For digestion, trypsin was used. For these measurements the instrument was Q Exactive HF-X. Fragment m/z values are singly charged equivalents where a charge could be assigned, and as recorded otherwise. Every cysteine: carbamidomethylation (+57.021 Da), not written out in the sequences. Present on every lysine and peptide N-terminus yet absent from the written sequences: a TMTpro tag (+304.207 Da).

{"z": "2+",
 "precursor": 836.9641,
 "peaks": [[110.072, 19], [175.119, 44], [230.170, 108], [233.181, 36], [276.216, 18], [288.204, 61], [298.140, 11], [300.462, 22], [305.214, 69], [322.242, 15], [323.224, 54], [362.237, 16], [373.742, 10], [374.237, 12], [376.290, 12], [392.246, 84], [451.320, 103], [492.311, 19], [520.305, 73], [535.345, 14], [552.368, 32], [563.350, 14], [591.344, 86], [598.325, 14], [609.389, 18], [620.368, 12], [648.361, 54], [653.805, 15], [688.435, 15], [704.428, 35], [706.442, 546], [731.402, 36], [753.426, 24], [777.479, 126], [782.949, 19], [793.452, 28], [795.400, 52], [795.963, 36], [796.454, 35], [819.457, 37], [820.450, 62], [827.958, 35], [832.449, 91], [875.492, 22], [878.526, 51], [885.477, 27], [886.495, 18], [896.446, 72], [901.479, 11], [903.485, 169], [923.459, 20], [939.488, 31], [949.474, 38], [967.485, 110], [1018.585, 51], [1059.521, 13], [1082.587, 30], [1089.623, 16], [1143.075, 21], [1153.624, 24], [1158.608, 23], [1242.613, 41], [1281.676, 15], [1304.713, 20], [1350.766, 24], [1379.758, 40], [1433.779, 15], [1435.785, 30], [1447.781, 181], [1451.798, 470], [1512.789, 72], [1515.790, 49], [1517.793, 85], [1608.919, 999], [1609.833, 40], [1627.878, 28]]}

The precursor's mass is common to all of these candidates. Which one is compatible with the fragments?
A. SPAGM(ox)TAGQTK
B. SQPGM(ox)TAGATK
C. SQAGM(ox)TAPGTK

SQAGM(ox)TAPGTK, listed as C.

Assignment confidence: 99%
Annotated peaks: 451.320: y(1)+, 552.368: y(2)+, 609.389: y(3)+, 706.442: y(4)+, 777.479: y(5)+, 878.526: y(6)+, 1082.587: y(8)+, 1153.624: y(9)+, 1281.676: y(10)+, 392.246: b(1)+, 520.305: b(2)+, 591.344: b(3)+, 648.361: b(4)+, 795.400: b(5)+, 896.446: b(6)+, 967.485: b(7)+, 535.345: y(2)-NH3+, 688.435: y(4)-H2O+, 1018.585: y(8)-CH4SO+, 1089.623: y(9)-CH4SO+, 731.402: b(5)-CH4SO+, 832.449: b(6)-CH4SO+, 903.485: b(7)-CH4SO+, 949.474: b(7)-H2O+, 1158.608: b(10)-CH4SO+, 492.311: a(2)+, 563.350: a(3)+, 620.368: a(4)+, 939.488: a(7)+, 827.958: p-H2O++, 305.214: tag ion